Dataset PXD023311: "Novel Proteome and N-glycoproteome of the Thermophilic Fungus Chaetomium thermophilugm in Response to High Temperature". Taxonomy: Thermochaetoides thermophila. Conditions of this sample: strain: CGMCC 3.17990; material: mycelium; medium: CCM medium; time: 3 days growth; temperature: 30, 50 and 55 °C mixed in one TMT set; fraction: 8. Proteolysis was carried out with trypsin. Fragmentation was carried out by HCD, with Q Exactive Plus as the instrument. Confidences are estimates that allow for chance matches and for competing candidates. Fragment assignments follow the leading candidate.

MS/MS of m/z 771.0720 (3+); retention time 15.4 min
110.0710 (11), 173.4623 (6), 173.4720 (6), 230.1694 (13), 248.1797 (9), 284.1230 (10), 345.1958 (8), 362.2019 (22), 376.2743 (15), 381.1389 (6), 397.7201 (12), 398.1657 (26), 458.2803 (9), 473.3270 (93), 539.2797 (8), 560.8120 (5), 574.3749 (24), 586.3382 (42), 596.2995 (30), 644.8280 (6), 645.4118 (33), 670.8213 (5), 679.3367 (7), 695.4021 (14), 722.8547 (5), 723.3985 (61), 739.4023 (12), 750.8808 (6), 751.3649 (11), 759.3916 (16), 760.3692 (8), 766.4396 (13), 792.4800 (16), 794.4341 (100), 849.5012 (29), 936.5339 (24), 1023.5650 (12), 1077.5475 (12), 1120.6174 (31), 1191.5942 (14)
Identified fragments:
376.27: y1 +K(+229.16)
473.33: y2 +P
574.37: y3 +T
645.41: y4 +A
792.48: y5 +F
849.50: y6 +G
936.53: y7 +S
1023.57: y8 +S
1120.62: y9 +P
560.81: y9++
759.39: y13++
345.20: b1 +(+229.16)-D
458.28: b2 +I
586.34: b3 +Q
723.40: b4 +H
362.20: b4++
794.43: b5 +A
397.72: b5++
1077.55: b8 +PGE
539.28: b8++
1191.59: b9 +N
596.30: b9++
644.83: b10++ +P
760.37: b13++ +SSG
750.88: y13-NH3++
679.34: b11-H2O++
722.85: b12-H2O++
751.36: b13-H2O++
695.40: a4
766.44: a5
284.12: int PGE
398.17: int PGEN
110.07: immonium H
230.17: tag ion
Call: (+229.16)-DIQHAPGENPSSGFATPK(+229.16)
How sure: near certain, 99%
PTMs: a TMT 6/10/11-plex tag on the N-terminus and a TMT 6/10/11-plex tag on K18 | Calculated mass: 2310.2010 Da | Error: -3.0 ppm | Explained intensity: 94% | Backbone bonds with an ion: 15 of 17 | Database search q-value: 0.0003 | Measured neutral mass: 2310.194 Da